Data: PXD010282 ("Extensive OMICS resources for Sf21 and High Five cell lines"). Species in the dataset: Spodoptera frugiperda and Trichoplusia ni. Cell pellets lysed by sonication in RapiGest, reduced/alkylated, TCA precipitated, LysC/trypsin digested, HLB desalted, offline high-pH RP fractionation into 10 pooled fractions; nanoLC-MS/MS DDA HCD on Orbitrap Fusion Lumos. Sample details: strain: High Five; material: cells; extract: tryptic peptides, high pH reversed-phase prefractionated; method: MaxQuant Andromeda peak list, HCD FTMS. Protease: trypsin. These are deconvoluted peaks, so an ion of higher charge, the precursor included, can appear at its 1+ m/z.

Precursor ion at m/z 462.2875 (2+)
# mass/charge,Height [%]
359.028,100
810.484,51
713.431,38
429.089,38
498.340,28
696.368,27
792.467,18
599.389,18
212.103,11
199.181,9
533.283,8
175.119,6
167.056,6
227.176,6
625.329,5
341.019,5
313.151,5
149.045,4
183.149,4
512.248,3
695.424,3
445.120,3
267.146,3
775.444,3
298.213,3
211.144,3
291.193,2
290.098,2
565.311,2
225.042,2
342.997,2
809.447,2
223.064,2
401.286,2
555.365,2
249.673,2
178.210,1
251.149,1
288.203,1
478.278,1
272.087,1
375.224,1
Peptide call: LPNTPLIR
Match probability: 99%
Close rivals: -
Precursor error: +0.5 ppm; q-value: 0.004; Precursor neutral mass: 922.560 Da; Stretches of unproven order: none
Peak labels: 175.119 [y1], 183.149 [a2], 199.181 [int(LI-CO)], 211.144 [b2], 212.103 [int(PN)], 227.176 [int(LI)], 249.673 [y4++], 288.203 [y2], 291.193 [y5-H2O++], 313.151 [int(PNT)], 401.286 [y3], 498.340 [y4], 599.389 [y5], 695.424 [y6-H2O], 713.431 [y6], 792.467 [y7-H2O], 810.484 [y7]